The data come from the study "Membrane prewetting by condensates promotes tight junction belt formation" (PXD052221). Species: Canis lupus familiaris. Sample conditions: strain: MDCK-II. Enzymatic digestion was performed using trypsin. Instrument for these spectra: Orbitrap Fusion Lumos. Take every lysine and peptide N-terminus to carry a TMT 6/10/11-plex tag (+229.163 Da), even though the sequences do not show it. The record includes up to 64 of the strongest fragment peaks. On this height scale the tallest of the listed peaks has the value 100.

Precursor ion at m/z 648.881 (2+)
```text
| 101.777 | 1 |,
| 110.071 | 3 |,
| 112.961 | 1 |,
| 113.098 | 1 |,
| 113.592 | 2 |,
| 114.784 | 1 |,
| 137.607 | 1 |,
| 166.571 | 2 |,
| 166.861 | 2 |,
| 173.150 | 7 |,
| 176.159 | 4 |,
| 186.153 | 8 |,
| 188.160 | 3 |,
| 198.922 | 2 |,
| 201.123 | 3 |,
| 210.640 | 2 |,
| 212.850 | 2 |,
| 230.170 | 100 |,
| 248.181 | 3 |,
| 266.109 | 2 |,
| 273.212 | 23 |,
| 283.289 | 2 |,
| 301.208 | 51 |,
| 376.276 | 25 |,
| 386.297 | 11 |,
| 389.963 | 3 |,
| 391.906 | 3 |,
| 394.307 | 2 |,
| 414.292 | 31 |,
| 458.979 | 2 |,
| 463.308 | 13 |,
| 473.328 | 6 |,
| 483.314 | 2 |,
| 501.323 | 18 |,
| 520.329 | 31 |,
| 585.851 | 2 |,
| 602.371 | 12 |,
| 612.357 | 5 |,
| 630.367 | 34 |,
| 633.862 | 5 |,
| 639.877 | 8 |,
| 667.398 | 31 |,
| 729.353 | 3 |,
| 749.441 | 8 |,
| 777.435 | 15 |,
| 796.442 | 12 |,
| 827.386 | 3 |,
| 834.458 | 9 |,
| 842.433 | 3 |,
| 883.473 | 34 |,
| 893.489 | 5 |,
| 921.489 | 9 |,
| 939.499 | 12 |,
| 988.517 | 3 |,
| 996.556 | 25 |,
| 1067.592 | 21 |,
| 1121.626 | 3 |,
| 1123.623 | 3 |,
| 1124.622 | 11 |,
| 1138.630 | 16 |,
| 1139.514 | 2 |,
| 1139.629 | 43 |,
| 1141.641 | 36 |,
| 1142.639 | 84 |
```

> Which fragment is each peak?
  376.28 y1 +K
  463.31 y2 +S
  520.33 y3 +G
  667.40 y4 +F
  796.44 y5 +E
  883.47 y6 +S
  996.56 y7 +L
  301.21 b1 +A
  414.29 b2 +L
  501.32 b3 +S
  630.37 b4 +E
  777.44 b5 +F
  834.46 b6 +G
  921.49 b7 +S
  483.31 b3-H2O
  612.36 b4-H2O
  273.21 a1
  386.30 a2
  473.33 a3
  602.37 a4
  749.44 a5
  893.49 a7
  639.88 p-H2O^2
  201.12 internal LS
  230.17 intact tag

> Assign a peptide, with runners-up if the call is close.
ALSEFGSK (prob. 0.99)